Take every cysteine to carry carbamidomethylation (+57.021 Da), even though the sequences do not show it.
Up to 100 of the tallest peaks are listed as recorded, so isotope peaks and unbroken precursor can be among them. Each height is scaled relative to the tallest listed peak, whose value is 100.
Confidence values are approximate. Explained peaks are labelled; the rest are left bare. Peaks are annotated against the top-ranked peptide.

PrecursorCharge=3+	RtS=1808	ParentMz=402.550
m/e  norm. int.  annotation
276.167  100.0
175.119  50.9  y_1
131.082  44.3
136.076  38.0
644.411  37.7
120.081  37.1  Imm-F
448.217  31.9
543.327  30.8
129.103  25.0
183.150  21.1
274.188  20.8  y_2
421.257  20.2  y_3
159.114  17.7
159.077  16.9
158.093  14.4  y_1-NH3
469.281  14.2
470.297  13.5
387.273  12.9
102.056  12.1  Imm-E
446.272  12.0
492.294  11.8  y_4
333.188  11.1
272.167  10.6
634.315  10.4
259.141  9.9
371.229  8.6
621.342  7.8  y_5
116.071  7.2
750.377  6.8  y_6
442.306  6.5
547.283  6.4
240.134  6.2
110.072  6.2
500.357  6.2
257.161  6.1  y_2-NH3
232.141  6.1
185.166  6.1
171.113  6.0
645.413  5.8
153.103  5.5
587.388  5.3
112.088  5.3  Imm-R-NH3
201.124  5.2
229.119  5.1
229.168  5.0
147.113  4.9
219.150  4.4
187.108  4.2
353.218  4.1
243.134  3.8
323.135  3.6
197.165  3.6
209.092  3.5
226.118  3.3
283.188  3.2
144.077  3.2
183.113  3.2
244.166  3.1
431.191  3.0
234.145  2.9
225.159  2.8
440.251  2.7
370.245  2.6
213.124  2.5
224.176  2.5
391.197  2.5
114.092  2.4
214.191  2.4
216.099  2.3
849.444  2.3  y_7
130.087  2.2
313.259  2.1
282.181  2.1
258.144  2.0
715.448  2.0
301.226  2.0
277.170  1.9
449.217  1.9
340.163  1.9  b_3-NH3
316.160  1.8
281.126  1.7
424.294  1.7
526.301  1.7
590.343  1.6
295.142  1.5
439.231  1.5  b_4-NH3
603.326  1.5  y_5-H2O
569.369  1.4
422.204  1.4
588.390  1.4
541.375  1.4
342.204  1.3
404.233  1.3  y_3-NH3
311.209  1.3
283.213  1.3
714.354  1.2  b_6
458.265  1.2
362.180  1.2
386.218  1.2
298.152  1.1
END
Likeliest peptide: NNKVEEAFVR 0.99
Mods: none; Share of listed intensity explained: 23%; Bonds covered: 7 of 9; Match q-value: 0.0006; Neutral mass: 1204.628 Da; Stretches of unproven order: N1-K3
Likely interfering peptide: KIEVVSVGDTR, charge 3, m/z 401.56; its peaks: y_2 (276.167), b_3 (371.229), y_3 (391.197), y_4 (448.217), b_4 (470.297), y_5 (547.283), b_5 (569.369), y_6 (634.315)

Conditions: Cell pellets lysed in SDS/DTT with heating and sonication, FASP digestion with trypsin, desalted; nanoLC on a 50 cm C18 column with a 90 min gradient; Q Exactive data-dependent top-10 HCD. Proteins were subjected to digestion with trypsin. Acquisition instrument: Q Exactive.